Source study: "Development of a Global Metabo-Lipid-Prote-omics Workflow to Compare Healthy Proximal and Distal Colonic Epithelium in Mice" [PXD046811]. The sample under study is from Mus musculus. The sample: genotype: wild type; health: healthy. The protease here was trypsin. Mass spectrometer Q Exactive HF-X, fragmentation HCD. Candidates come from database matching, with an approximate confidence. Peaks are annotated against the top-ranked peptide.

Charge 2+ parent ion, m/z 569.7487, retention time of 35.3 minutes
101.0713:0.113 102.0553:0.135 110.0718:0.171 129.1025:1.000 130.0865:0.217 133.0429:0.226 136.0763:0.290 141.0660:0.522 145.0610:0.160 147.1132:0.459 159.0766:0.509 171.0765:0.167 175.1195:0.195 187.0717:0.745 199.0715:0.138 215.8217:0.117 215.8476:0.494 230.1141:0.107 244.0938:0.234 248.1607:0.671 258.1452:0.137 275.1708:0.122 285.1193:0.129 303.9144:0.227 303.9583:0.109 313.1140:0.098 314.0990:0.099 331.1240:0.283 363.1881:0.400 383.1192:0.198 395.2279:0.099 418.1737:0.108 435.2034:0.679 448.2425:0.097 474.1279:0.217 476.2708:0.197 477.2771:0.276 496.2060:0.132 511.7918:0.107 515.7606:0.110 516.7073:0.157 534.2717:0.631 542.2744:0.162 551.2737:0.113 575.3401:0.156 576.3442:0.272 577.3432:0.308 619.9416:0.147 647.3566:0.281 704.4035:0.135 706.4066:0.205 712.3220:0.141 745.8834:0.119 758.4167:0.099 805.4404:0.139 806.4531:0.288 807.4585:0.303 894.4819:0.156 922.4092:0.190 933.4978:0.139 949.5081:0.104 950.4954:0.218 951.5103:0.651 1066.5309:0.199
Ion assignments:
147.1132: y1
275.1708: y2
435.2034: y3
534.2717: y4
647.3566: y5
922.4092: y7
129.1025: y1-18
130.0865: y1-17
258.1452: y2-17
418.1737: y3-17
199.0715: b2-18
314.0990: b3-18
474.1279: b4-18
102.0553: a1
101.0713: imm Q
133.0429: imm C(cam)
Candidate peptides:
1. ESDC[Carbamidomethyl]LVC[Carbamidomethyl]QK, probability 99%
Modifications: carbamidomethylation on C4 and carbamidomethylation on C7
Precursor mass error: +3.0 ppm
Backbone bonds with an ion: 6 of 8
Protein: Epidermal growth factor receptor (Egfr, Q01279)
Residues: 245-253
Taxon: Mus musculus